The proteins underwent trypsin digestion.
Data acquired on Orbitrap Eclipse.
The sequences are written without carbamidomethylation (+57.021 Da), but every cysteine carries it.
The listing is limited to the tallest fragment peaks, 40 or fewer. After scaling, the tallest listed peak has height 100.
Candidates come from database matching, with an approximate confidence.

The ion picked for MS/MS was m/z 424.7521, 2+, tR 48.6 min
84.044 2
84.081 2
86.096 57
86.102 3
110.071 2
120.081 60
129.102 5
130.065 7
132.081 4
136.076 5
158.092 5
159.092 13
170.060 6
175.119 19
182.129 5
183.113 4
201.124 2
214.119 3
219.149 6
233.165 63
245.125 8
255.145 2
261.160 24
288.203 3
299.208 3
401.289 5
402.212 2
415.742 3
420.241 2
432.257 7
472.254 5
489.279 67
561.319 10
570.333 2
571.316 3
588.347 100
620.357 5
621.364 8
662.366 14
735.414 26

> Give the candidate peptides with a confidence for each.
LFVGGLSR
How sure: 99%
Runners-up: -

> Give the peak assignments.
y1 (175.119) | y4 (432.257) | y5 (489.279) | y6 (588.347) | y7 (735.414) | b2 (261.160) | y1-NH3 (158.092) | y2-NH3 (245.125) | y5-NH3 (472.254) | y6-H2O (570.333) | y6-NH3 (571.316) | a2 (233.165) | LS-H2O internal (183.113) | LS internal (201.124) | VGG internal (214.119) | imm L/I (86.096) | imm F (120.081)